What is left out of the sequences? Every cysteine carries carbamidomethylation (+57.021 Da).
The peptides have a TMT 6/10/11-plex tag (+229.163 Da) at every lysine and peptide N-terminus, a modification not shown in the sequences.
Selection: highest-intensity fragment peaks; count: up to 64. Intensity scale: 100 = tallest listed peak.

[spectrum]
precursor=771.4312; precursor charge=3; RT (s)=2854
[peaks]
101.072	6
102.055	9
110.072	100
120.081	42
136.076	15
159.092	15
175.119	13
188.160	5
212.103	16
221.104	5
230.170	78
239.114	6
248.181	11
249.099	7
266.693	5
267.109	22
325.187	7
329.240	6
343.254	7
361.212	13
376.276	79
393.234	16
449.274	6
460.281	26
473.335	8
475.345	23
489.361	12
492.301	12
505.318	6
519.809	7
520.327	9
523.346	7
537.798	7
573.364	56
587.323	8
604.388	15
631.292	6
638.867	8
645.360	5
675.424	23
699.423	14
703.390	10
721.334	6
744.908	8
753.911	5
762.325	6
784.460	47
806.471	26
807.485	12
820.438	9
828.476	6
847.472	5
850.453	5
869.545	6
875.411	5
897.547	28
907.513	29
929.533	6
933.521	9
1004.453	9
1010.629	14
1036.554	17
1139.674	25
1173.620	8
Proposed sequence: MVLPNLLEHETMAEVK
Assignment confidence: 0.99
PTMs: only the fixed ones
Chemical formula: C97[13C]8H176N22[15N]2O29S2
Share of listed intensity explained: 68%
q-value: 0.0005
Protein: Secreted frizzled-related protein 1 (SFRP1, Q8N474)
Location: 76-91
Species: Homo sapiens
Interpreted peaks: immonium E = 102.06, immonium H = 110.07, internal-PN = 212.10, cleaved tag = 230.17, internal-EH-CO = 239.11, internal-EH-H2O = 249.10, internal-EH = 267.11, internal-LPN = 325.19, b1 = 361.21, y1 = 376.28, b2 = 460.28, y2 = 475.35, b3 = 573.36, y3 = 604.39, b9(2+) = 638.87, y4 = 675.42, b10(2+) = 703.39, b11-H2O(2+) = 744.91, b11(2+) = 753.91, b5 = 784.46, y5 = 806.47, a6 = 869.55, b6 = 897.55, y6 = 907.51, b7 = 1010.63, y7 = 1036.55, b8 = 1139.67, y8 = 1173.62

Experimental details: The sample was obtained from Homo sapiens. Sample conditions: run type: fraction series; material: synovial tissue; mixed groups: rheumatoid arthritis pools and osteoarthritis pools; extract: high pH reversed-phase peptide fraction. Proteins were subjected to digestion with trypsin. For these measurements the instrument was Q Exactive and fragmentation was done by HCD.